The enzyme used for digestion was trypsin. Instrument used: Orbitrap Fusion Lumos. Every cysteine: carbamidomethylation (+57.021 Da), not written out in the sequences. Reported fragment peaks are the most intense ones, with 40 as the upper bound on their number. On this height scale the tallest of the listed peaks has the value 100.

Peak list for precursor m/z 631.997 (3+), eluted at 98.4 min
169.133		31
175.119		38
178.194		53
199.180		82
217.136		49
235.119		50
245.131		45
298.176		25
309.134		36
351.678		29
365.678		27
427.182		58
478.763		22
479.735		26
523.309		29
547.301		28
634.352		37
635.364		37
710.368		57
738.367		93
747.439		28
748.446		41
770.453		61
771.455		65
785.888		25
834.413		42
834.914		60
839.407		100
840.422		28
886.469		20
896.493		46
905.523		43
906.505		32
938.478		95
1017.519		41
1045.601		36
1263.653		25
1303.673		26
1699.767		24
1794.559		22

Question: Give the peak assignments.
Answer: 175.119 = y(1), 199.180 = a(2), 478.763 = b(8) 2+, 547.301 = y(4), 710.368 = y(5), 785.888 = y(12) 2+, 834.413 = y(13) 2+, 834.914 = y(13) 2+ isotope, 839.407 = y(6), 938.478 = y(7)

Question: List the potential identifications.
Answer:
1. LLPHMHNIVEYMLQR: 99%